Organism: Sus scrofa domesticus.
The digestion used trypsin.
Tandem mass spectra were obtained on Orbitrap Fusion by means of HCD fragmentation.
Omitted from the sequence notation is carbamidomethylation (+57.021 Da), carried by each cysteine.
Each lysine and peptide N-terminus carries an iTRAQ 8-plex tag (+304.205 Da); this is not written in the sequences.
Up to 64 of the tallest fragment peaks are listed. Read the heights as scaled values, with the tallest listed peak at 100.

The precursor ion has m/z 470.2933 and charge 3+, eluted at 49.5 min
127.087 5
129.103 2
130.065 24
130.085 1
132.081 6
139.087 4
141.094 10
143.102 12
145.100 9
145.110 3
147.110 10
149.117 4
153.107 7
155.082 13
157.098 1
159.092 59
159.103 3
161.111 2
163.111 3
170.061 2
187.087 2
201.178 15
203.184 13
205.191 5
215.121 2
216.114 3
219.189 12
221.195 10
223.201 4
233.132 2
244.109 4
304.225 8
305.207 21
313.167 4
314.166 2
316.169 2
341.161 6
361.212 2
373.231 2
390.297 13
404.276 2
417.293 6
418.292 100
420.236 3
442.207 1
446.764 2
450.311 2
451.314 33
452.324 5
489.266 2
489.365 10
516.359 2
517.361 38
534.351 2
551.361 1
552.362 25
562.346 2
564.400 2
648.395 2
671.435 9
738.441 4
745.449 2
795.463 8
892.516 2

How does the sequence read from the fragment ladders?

The precursor has m/z 470.2933 and charge 3+, which gives a neutral mass of 1407.858 Da.

y ladder as read from the C-terminus, with water plus a proton (19.018) as the base:
y1 451.314: +432.296 = K(+304.21)
y2 552.362: +101.048 = T
y3 738.441: +186.079 = W
y4 795.463: +57.022 = G
y5 892.516: +97.053 = P
From the end of the y ladder to the whole peptide (MH+): 516.35 = perhaps L/I + V, after taking off the terminal +304.21 (order unknown)

b-ion ladder, read starting at the N-terminus, from a single proton (1.007):
b1 418.292: +417.285 = L/I with the terminal +304.21
b2 517.361: +99.069 = V
b4 671.435: +154.074 = perhaps G + P (order unknown)
MH+ - H2O - last b ion: 719.42 = residues left unassigned

Matched peptide: LVPGWTK. Calculated mass: 1407.870 Da. The masses do not tell L from I, so that choice is not read from the ladders.

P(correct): 0.99
Explained peaks: [(127.087, "PG-CO internal"), (155.082, "PG internal"), (159.092, "W immonium"), (341.161, "PGW internal"), (361.212, "y(3)-NH3^2"), (390.297, "a(1)"), (418.292, "b(1)"), (442.207, "PGWT internal"), (446.764, "y(5)^2"), (451.314, "y(1)"), (489.365, "a(2)"), (517.361, "b(2)"), (534.351, "y(2)-H2O"), (552.362, "y(2)"), (671.435, "b(4)"), (738.441, "y(3)"), (795.463, "y(4)"), (892.516, "y(5)")]